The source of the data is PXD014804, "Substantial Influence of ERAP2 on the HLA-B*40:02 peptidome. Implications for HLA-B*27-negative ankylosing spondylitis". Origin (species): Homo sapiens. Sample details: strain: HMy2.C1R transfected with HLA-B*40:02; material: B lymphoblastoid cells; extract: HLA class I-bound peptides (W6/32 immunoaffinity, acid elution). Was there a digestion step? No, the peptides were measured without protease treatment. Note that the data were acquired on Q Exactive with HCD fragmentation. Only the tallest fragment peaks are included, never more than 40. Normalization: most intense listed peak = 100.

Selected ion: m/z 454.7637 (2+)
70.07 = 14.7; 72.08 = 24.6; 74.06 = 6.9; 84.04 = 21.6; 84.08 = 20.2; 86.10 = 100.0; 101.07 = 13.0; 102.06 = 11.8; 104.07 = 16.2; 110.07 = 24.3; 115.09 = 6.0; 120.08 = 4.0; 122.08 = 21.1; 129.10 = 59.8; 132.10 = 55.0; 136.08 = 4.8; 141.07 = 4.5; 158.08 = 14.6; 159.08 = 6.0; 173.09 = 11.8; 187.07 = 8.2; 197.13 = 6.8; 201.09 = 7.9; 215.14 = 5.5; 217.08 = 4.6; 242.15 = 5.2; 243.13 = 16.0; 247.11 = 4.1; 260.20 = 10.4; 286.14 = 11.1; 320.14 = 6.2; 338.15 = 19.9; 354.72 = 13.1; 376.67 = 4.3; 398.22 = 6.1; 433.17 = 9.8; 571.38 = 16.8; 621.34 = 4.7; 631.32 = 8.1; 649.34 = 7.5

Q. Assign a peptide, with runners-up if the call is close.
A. AEHPTIKI
Confidence in the match: 99%
Alternative assignments: none in contention

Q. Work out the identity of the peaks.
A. 132.10 y1, 260.20 y2, 571.38 y5, 354.72 y6²⁺, 201.09 b2, 338.15 b3, 649.34 b6, 320.14 b3-H2O, 631.32 b6-H2O, 173.09 a2, 621.34 a6, 197.13 TI-H2O internal, 215.14 TI internal, 70.07 imm P, 74.06 imm T, 84.04 imm E-H2O, 84.08 imm K-NH3, 86.10 imm L/I, 102.06 imm E, 110.07 imm H

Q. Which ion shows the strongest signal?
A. At m/z 86.10 the ion is imm L/I, which denotes the immonium ion of leucine or isoleucine.